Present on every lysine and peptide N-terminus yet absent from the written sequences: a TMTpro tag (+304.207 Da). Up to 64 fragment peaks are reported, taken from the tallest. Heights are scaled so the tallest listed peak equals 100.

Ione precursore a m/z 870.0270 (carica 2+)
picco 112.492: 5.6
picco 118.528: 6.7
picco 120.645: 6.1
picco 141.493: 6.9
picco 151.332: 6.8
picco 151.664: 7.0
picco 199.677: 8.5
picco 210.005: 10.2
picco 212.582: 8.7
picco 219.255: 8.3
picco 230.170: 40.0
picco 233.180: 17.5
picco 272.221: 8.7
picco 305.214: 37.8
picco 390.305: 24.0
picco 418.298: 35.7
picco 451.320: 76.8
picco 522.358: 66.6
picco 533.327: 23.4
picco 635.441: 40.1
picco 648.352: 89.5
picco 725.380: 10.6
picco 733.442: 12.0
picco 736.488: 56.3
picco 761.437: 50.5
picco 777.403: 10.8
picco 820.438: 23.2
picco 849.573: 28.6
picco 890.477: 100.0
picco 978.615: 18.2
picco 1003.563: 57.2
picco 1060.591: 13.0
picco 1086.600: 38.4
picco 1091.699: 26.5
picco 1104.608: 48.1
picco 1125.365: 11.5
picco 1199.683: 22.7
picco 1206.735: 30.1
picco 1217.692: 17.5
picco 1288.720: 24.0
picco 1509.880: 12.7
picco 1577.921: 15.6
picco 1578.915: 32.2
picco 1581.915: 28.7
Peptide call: IDDLELTLAK
Confidence: 99%
Chemical formula: C66[13C]14H137N13[15N]4O24
Calculated monoisotopic mass: 1738.0373 Da
Mass error: +1.2 ppm
Bond coverage: 9 of 9
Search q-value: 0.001
Neutral mass: 1738.039 Da
Explained peaks:
- y1, 451.320
- y2, 522.358
- y3, 635.441
- y4, 736.488
- y5, 849.573
- y6, 978.615
- y7, 1091.699
- y8, 1206.735
- b1, 418.298
- b2, 533.327
- b3, 648.352
- b4, 761.437
- b5, 890.477
- b6, 1003.563
- b7, 1104.608
- b8, 1217.692
- b9, 1288.720
- b7-18, 1086.600
- b8-18, 1199.683
- a1, 390.305
- a4, 733.442
- cleaved tag, 305.214

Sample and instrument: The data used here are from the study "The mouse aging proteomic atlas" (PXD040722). Origin (species): Mus musculus. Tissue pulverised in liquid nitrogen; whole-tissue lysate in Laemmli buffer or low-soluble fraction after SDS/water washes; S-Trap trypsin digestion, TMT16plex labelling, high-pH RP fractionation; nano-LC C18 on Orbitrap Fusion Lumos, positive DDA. Sample details: strain: C57BL/6J; genotype: wild type; mixed in run: ages 6, 15, 24 and 30 months. Proteins were proteolysed with trypsin. MS instrument: Orbitrap Fusion Lumos.